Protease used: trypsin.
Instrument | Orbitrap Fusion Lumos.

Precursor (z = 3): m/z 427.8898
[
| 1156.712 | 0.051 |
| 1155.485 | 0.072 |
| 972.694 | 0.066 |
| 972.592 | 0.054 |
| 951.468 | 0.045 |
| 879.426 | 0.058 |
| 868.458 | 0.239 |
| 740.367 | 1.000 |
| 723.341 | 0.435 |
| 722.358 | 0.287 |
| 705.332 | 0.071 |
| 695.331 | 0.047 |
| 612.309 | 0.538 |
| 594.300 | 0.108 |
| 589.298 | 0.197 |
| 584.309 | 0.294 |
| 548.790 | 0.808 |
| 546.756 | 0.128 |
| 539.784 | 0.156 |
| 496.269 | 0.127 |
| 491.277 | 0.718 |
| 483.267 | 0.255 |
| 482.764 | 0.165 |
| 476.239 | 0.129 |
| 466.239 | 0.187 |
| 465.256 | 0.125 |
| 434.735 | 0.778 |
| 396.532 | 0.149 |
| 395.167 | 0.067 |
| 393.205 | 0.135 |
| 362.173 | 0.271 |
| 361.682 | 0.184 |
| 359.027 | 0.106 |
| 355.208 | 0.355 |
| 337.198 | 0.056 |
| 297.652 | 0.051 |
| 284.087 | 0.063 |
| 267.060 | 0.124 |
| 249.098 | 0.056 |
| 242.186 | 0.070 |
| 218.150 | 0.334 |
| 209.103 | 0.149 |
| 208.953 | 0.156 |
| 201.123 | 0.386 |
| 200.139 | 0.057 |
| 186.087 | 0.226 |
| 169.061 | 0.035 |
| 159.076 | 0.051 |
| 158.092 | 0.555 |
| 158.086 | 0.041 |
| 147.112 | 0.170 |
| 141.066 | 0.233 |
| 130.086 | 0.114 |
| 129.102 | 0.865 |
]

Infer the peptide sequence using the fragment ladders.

The precursor at m/z 427.8898, charge 3+, has a neutral mass of 1280.648 Da.

The y ladder begins at 19.018 (water plus a proton) and is read from the C-terminus:
y1 147.112: +128.094 = K
y2 218.150: +71.038 = A
y3 355.208: +137.058 = H
y4 483.267: +128.059 = Q
y5 612.309: +129.042 = E
y6 740.367: +128.058 = Q
y7 868.458: +128.091 = K
What remains between the final y ion and the whole peptide (MH+)? 413.20 = a gap (residues unknown)

Result: [gap 413.20]KQEQHAK, incomplete where a mass is shown.

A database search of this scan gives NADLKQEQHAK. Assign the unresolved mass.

413.20 Da is NADL, whose residues add up to 413.191.
The peptide's calculated mass is 1280.647 Da.

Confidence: confident, 99%
Marked peaks: 740.37: y6, 129.10: y1-H2O, 548.79: y9++, 434.74: y7++, 491.28: y8++, 158.09: a2, 612.31: y5, 723.34: y6-NH3, 201.12: y2-NH3, 355.21: y3, 218.15: y2, 584.31: y10++, 722.36: y6-H2O, 362.17: y6-NH3++, 483.27: y4, 868.46: y7, 186.09: b2, 466.24: y4-NH3, 361.68: y6-H2O++, 147.11: y1, 482.76: y8-NH3++, 539.78: y9-H2O++, 209.10: int(HA), 465.26: y4-H2O, 130.09: y1-NH3, 594.30: y5-H2O, 242.19: int(LK), 395.17: int(EQH), 284.09: b3-NH3, 200.14: y2-H2O, 337.20: y3-H2O, 297.65: y5-H2O++, 169.06: b2-NH3